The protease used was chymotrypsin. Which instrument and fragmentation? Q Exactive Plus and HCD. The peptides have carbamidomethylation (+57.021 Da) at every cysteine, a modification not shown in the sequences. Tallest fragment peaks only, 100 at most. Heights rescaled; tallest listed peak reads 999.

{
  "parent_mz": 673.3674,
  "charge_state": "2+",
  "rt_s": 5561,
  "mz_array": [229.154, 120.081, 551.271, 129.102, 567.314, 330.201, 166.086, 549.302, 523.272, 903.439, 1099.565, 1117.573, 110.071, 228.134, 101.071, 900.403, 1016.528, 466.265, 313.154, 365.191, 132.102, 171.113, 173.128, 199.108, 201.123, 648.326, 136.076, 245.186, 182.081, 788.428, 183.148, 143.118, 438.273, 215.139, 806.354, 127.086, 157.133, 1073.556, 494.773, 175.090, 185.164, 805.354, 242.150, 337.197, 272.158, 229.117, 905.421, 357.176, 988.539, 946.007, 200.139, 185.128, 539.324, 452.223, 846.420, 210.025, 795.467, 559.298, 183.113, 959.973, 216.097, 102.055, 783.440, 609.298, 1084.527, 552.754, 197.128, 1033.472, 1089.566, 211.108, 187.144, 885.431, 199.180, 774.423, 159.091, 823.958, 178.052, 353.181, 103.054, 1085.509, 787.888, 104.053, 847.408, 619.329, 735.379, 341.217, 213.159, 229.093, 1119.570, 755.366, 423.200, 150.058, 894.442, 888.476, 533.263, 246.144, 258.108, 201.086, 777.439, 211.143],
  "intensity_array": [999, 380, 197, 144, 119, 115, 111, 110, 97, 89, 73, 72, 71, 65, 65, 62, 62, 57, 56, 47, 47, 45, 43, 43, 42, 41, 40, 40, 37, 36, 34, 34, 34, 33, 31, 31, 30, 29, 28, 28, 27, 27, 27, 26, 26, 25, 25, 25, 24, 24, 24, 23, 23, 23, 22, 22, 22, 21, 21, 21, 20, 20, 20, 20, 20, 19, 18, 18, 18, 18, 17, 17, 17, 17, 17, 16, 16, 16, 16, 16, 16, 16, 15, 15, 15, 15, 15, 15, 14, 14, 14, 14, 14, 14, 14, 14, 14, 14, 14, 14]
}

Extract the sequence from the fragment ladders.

Given a precursor m/z of 673.3674 and a charge of 2+, the neutral mass equals 1344.720 Da.

The y ladder begins at 19.018 (water plus a proton) and is read from the C-terminus:
y1 132.102: +113.084 = L/I
y2 229.154: +97.052 = P
y3 330.201: +101.047 = T
y(n) 795.467: +465.266 = a gap of unknown composition
From the final y ion to the whole peptide (MH+): 550.26 = a gap of unknown composition

b series, read from the N-terminus, starting from a proton (1.007):
b2 171.113: +170.106 = possibly A + V, or G + L/I (order not shown)
b3 228.134: +57.021 = G
b4 365.191: +137.057 = H
b5 551.271: +186.080 = W
b6 648.326: +97.055 = P
b8 846.420: +198.094 = possibly P + T (order not shown)
b9 903.439: +57.019 = G
b10 1016.528: +113.089 = L/I
b11 1117.573: +101.045 = T
What remains between the final b ion and the whole peptide (MH+, less water)? 210.14 = possibly L/I + P (order not shown)

These singly charged ions give only part of the sequence: (170.106 Da)GHWP(198.094 Da)GLTPL. Any L could be I.

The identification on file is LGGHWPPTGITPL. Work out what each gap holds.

170.106 = LG (calculated 170.106)
198.094 = PT (calculated 198.100)
The peptide's calculated mass is 1344.719 Da.

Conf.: 0.99
Interpreted peaks:
imm. H: 110.071
y1: 132.102
a2: 143.118
imm. W: 159.091
b2: 171.113
internal IT-28: 187.144
internal IT-18: 197.128
internal PT: 199.108
a3: 200.139
y2-18: 211.143
internal IT: 215.139
b3: 228.134
y2: 229.154
internal TGI: 272.158
y3: 330.201
a4: 337.197
internal PPTG: 353.181
b4: 365.191
b9^2+: 452.223
internal PPTGI: 466.265
b5-18: 533.263
b5: 551.271
b11^2+: 559.298
internal PPTGIT: 567.314
b6: 648.326
y8-18: 777.439
y8: 795.467
b8: 846.420
b9-18: 885.431
b9: 903.439
a10: 988.539
b10: 1016.528
b11-18: 1099.565
b11: 1117.573